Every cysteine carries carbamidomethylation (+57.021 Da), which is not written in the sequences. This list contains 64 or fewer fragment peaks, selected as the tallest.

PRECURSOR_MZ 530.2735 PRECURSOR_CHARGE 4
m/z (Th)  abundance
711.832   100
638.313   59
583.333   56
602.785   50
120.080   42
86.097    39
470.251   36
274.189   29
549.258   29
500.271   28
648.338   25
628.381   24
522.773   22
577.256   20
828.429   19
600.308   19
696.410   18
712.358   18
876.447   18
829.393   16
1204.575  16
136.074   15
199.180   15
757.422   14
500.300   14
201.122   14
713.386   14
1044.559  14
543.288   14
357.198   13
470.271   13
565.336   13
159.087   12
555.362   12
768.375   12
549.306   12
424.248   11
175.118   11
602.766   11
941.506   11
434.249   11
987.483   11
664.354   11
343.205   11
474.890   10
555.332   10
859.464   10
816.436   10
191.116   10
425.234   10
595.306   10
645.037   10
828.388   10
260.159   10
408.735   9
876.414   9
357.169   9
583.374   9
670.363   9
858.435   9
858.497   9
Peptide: ILGADLIFACGETEKPEVR, probability 0.99
Modifications: only the fixed ones; Calculated mass: 2117.0827 Da; Error: -8.4 ppm; Cleavages seen: 10 of 18; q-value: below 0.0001; From protein: Microtubule-actin cross-linking factor 1, isoforms 6/7 (MACF1, O94854)
Peak assignments:
| m/z | ion |
|---|---|
| 86.097 | Imm-L/I |
| 120.080 | Imm-F |
| 175.118 | y1+ |
| 199.180 | a2+ |
| 274.189 | y2+ |
| 474.890 | y12+++ |
| 522.773 | y9++ |
| 565.336 | b6-H2O+ |
| 583.333 | b6+ |
| 602.785 | y10++ |
| 628.381 | y5+ |
| 638.313 | y11++ |
| 711.832 | y12++ |
| 757.422 | y6+ |
| 768.375 | y13++ |
| 858.435 | b16++ |
| 1204.575 | y10+ |

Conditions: Species: Homo sapiens. Recorded for this sample: material: induced pluripotent stem cells; strain: 32R1-P32. The protein sample was treated with trypsin for digestion. Measured on TripleTOF 5600.